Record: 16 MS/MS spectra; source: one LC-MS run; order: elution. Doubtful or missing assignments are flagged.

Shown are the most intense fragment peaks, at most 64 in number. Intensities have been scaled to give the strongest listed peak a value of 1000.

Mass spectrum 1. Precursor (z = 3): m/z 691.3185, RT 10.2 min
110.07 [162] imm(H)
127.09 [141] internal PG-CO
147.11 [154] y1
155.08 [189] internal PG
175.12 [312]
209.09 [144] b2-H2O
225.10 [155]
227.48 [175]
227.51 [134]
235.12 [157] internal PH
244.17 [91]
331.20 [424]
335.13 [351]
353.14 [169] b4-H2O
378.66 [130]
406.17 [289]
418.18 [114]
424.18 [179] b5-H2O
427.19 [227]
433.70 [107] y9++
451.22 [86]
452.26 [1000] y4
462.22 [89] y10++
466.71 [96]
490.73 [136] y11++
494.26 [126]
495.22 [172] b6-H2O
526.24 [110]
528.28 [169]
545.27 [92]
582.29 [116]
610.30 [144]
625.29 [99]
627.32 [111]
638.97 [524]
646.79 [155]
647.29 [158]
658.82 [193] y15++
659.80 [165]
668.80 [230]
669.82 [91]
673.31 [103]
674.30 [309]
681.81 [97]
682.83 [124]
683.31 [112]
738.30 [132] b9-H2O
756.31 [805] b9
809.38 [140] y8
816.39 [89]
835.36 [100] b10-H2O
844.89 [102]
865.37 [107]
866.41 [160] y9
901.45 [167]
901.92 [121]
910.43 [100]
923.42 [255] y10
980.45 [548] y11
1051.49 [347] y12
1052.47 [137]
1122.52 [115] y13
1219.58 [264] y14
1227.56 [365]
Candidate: EPGSAAADGPPAAGGGGGQDPHAK
Estimated probability: 0.90
Other candidates: n/a

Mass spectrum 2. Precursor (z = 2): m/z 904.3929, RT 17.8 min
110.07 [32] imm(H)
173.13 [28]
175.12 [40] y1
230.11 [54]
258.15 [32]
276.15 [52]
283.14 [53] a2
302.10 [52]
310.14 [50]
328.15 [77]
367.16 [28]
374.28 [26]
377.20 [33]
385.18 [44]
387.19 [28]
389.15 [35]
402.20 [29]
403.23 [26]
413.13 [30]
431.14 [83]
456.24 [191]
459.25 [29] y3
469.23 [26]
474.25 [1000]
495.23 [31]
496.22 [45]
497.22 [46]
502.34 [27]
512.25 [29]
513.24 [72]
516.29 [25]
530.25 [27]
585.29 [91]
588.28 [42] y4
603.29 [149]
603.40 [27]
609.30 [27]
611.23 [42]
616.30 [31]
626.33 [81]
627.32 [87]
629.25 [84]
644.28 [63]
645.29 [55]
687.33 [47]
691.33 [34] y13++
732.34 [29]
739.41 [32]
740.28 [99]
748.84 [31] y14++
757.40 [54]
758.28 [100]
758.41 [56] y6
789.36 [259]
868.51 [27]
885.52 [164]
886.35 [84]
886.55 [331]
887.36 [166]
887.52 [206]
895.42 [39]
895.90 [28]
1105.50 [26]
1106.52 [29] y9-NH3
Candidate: YFDGSGGNNHAVEHFR picked at isotope +1
Estimated probability: 0.65
Other candidates: n/a

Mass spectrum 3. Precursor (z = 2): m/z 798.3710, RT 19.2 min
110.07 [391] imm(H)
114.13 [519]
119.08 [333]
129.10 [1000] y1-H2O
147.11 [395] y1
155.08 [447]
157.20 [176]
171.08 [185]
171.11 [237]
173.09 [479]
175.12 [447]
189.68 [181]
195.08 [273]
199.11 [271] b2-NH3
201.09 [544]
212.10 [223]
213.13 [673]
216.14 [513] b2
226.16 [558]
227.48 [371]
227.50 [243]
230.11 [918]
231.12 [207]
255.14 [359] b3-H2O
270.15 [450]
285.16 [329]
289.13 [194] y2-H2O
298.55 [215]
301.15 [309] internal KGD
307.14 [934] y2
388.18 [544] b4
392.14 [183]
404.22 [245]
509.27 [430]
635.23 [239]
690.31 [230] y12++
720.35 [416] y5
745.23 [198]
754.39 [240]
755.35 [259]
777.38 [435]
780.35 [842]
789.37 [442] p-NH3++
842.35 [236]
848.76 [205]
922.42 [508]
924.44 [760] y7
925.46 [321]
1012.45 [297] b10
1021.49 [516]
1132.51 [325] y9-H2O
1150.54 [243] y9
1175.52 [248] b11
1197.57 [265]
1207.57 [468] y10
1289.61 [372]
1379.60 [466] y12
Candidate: SKGDGPEGFHYIC(cam)K picked at isotope +1
Estimated probability: 0.99
Other candidates: n/a

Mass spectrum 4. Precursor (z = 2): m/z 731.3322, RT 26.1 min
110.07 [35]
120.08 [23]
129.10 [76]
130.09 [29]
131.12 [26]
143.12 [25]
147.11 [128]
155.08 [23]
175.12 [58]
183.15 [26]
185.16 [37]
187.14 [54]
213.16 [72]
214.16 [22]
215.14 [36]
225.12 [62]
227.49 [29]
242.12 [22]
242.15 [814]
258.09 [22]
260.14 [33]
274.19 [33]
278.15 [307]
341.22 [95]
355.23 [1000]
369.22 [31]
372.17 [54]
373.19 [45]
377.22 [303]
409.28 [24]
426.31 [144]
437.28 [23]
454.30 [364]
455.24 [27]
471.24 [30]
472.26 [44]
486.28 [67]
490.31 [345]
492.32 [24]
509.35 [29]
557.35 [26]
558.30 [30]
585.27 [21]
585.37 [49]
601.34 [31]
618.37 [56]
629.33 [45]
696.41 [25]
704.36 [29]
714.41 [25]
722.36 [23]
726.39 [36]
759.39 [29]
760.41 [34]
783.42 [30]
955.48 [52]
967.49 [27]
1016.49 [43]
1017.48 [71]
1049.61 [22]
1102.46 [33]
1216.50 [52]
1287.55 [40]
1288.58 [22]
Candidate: unidentified

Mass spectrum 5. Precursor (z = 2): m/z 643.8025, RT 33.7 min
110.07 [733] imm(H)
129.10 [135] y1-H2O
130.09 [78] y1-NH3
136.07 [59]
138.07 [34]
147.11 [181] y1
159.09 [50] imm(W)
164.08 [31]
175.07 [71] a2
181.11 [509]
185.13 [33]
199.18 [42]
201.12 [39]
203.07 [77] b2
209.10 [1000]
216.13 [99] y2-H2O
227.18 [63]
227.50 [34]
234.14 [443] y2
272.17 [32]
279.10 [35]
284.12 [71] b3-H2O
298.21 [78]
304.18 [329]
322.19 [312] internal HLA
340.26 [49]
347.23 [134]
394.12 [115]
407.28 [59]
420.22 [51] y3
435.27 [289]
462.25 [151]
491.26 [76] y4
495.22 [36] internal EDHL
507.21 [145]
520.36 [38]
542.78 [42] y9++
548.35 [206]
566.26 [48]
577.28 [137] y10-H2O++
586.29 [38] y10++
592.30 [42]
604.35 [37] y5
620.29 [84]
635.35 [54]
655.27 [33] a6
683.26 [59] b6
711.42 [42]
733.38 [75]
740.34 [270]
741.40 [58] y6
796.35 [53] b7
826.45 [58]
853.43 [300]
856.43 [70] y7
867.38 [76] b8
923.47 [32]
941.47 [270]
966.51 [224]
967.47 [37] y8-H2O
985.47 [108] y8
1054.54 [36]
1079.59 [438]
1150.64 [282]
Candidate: DSVEDHLAWSK
Estimated probability: 0.99
Other candidates: n/a

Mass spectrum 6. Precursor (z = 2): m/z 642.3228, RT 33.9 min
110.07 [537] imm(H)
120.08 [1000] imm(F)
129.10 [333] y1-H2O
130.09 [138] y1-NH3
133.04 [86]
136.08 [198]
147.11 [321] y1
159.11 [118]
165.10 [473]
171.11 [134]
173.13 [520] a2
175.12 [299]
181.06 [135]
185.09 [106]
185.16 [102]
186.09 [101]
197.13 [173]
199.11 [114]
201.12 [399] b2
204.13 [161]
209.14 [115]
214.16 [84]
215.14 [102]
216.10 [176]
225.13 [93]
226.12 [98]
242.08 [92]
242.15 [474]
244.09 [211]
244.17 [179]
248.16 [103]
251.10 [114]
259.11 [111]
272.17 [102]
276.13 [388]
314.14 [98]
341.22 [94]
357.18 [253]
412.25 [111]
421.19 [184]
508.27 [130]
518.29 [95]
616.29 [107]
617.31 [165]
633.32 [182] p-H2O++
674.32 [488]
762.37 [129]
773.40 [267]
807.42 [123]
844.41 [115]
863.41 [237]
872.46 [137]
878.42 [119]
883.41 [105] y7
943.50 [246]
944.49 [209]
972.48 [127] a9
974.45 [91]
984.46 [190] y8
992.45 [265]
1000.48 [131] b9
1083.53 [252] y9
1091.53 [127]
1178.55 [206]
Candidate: TVVTGIEMFHK, carrying a sodium ion in place of a proton (+21.982 Da) at an undetermined site
Estimated probability: 0.60
Other candidates: n/a

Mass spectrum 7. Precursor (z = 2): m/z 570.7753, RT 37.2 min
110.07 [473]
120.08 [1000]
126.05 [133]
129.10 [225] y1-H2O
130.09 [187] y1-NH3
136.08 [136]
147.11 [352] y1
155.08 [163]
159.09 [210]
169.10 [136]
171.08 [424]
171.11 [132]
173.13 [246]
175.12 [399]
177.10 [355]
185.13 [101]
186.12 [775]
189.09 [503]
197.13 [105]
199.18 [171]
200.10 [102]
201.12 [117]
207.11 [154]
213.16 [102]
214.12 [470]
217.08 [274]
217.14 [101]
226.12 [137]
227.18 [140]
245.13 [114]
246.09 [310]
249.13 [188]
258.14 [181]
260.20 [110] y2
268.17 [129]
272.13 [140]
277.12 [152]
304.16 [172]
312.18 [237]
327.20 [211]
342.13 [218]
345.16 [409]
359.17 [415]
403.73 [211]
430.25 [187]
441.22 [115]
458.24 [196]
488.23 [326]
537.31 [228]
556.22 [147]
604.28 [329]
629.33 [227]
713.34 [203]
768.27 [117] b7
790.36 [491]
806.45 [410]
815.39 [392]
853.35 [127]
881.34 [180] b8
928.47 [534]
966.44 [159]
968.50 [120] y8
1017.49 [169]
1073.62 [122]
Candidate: GDEELDSLIK with a sodium ion in place of a proton (+21.982 Da) (unlocalised)
Estimated probability: 0.40
Other candidates: n/a

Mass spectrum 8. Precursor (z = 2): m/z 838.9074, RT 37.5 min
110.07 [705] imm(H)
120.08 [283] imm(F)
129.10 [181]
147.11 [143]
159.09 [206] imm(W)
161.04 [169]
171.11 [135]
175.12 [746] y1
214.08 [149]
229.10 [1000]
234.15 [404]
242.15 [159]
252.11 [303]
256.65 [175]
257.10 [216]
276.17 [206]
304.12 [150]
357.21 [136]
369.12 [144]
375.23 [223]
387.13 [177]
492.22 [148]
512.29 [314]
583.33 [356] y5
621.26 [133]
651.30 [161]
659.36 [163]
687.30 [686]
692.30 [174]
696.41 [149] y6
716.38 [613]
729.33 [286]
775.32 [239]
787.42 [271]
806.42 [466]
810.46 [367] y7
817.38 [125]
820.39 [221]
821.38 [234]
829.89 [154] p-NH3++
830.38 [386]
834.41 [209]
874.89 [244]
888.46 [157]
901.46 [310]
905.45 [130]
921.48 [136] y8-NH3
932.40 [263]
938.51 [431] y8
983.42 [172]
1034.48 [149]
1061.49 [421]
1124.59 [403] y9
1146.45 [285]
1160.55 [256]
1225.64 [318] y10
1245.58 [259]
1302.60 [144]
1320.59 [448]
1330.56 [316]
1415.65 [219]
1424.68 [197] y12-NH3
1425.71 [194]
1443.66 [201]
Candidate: FSSETWQNLGTLHR picked at isotope +1
Estimated probability: 0.90
Other candidates: n/a

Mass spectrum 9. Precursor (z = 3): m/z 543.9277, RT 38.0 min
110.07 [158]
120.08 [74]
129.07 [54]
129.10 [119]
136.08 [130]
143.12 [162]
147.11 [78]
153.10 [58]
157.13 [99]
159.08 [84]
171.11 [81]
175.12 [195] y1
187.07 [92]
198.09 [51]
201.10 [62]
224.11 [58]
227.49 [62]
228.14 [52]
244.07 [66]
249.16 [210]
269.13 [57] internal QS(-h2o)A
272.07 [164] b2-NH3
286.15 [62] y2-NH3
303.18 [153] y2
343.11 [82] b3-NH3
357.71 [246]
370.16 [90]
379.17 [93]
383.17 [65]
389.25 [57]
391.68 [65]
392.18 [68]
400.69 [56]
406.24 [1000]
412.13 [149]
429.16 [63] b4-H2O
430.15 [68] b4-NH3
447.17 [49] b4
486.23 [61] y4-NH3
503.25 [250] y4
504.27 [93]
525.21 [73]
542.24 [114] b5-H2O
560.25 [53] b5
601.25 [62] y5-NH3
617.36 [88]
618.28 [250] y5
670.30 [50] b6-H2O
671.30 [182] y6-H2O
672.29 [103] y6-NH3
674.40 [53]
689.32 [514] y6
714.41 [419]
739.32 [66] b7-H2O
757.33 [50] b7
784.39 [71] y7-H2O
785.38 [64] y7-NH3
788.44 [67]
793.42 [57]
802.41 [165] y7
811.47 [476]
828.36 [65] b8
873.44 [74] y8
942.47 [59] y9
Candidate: QC(cam)ASLQS(-h2o)AIADAEQR
Estimated probability: 0.75
Other candidates: QC(cam)AS(-h2o)LQSAIADAEQR (0.10)
The fragments leave the site open.

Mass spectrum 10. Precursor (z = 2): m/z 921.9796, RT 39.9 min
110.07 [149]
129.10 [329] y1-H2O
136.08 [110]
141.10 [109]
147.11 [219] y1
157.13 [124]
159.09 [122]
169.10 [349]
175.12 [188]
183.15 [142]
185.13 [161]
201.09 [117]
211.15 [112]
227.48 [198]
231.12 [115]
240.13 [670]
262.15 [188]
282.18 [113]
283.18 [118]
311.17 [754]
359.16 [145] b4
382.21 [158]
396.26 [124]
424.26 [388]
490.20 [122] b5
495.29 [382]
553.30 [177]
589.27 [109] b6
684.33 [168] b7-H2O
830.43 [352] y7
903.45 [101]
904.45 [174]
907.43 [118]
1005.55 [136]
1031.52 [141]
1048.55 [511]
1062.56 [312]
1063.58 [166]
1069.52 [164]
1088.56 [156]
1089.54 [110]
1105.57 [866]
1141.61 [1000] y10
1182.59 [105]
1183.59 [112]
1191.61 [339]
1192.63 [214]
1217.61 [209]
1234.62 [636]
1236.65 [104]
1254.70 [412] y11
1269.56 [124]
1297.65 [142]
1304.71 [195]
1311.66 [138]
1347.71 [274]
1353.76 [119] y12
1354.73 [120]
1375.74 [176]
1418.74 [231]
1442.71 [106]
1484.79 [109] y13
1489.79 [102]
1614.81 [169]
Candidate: GDSVMVLPTIPEEEAKK
Estimated probability: 0.90
Other candidates: n/a

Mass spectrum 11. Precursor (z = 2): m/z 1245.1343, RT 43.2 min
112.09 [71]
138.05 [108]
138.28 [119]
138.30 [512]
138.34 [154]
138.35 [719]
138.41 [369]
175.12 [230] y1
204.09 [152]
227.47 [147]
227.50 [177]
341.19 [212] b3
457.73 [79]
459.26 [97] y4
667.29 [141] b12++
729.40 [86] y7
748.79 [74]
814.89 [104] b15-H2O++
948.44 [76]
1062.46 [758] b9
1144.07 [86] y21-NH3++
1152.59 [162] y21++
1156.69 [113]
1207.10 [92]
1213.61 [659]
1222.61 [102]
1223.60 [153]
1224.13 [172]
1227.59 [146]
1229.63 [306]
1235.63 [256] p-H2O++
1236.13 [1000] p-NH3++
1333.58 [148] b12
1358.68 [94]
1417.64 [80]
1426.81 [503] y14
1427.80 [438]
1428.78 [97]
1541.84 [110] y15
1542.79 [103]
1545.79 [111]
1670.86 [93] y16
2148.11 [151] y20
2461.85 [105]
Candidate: SPRPHNEEDAAELVTIAQAVNAR picked at isotope +1
Estimated probability: 0.90
Other candidates: n/a

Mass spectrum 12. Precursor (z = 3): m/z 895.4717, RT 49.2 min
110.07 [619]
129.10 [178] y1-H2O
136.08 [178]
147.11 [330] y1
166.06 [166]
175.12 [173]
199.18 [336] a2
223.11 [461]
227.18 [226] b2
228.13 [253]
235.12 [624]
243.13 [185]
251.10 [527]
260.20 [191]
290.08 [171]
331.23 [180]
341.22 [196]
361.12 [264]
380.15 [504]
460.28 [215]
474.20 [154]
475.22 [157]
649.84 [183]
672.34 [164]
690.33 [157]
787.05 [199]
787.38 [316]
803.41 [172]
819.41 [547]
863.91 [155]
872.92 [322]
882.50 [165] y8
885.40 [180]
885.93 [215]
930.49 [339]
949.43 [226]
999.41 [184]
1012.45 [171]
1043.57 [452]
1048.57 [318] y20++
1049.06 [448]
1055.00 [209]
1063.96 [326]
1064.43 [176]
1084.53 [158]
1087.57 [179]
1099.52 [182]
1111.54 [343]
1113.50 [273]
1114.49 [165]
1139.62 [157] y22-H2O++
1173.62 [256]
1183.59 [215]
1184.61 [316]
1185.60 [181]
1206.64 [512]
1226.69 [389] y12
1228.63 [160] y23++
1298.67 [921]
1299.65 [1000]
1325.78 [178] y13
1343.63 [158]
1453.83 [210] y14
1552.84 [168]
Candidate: ILC(cam)EAPMESVVQVSGTVISRPPGQK picked at isotope +2
Estimated probability: 0.90
Other candidates: n/a

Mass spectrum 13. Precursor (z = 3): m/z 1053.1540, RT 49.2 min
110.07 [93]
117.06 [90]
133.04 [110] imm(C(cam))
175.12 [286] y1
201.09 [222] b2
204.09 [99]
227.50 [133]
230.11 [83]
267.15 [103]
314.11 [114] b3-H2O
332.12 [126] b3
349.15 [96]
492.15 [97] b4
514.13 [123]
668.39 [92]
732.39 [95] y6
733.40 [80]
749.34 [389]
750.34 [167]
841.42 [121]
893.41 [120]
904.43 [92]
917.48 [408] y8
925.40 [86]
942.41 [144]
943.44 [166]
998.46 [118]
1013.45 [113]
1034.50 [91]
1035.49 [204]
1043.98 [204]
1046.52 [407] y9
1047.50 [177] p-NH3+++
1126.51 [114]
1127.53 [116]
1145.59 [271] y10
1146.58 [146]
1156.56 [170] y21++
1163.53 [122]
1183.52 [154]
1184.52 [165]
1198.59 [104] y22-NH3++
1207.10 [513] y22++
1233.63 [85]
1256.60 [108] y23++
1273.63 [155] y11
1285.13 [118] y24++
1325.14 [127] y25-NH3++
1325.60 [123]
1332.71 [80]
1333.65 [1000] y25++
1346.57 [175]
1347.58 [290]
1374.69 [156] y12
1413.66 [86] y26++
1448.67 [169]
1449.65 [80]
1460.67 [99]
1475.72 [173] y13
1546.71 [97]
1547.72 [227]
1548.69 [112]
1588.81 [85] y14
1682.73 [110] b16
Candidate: EAMC(cam)PGVTGEDSSLLLTTQVEGQTTNLQR and a sodium ion in place of a proton (+21.982 Da), position not fixed by the fragments
Estimated probability: 0.90
Other candidates: n/a

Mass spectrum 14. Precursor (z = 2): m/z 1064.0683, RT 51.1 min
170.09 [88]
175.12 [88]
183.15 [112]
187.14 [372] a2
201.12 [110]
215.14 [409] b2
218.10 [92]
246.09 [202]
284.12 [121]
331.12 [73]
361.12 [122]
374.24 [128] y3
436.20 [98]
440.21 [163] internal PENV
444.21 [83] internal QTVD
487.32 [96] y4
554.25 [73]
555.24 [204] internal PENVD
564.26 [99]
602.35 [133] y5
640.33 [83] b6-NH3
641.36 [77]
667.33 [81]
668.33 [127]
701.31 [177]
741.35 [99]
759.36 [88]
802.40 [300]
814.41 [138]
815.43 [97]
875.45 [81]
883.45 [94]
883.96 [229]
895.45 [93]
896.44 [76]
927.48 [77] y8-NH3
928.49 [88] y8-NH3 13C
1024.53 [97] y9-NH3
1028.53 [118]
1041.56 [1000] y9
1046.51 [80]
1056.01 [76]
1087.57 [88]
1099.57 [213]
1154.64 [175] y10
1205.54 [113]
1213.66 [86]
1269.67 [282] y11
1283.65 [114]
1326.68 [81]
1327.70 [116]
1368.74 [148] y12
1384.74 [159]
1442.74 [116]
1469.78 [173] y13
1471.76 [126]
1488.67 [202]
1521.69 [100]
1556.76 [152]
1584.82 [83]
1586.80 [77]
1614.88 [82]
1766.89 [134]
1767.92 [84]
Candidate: TILSNQTVDIPENVDINLK picked at isotope +1
Estimated probability: 0.75
Other candidates: TILSN(deam)QTVDIPENVDINLK (0.10)
Either deamidation, or the instrument picked a heavier isotope.

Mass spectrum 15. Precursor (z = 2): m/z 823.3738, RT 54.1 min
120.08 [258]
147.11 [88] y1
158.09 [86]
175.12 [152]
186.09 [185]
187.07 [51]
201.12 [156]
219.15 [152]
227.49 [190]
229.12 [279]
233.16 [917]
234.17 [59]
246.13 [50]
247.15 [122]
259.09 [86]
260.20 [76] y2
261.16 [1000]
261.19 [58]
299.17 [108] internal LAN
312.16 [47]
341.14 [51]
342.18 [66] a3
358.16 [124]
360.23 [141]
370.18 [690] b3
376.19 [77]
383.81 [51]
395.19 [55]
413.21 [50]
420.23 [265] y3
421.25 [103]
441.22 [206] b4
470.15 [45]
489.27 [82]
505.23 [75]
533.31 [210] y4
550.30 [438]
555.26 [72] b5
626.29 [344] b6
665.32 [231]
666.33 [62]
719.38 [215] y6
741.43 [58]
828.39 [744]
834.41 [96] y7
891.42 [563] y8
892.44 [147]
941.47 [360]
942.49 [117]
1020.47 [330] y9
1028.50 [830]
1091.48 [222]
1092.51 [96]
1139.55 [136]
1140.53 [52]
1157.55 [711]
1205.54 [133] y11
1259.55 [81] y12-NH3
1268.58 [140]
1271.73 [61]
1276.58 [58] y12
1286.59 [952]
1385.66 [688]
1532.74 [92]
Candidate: C(pyrocam)LLANAEGDGELC(cam)IK
Estimated probability: 0.40
Other candidates: n/a

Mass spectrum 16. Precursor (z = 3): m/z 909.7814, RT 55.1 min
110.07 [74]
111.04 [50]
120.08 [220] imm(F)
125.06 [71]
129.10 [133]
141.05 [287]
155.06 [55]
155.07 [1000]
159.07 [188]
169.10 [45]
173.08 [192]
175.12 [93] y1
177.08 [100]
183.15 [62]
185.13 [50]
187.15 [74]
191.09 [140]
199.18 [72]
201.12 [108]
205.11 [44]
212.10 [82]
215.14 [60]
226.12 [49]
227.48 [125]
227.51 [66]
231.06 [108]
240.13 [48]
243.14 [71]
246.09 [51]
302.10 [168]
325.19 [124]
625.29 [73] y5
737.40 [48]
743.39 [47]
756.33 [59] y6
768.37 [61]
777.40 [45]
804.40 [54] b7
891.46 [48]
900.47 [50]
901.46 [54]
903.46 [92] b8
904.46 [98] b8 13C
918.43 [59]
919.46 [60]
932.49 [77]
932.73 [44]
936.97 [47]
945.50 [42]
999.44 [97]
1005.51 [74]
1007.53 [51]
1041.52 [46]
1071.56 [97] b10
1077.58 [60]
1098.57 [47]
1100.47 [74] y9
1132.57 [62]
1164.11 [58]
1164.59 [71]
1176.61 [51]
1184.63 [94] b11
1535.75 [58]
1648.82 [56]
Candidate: VPYPPSYVPAILSELTDQMSFTDR picked at isotope +1
Estimated probability: 0.90
Other candidates: n/a

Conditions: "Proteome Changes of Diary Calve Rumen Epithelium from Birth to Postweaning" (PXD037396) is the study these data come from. The sample was prepared from Bos taurus. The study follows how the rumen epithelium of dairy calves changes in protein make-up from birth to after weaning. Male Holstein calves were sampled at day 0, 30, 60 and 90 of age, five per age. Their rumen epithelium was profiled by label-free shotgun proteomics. Sample details: strain: Holstein; material: rumen epithelium. Digestion was done with trypsin. Instrument = Q Exactive HF; fragmentation = HCD.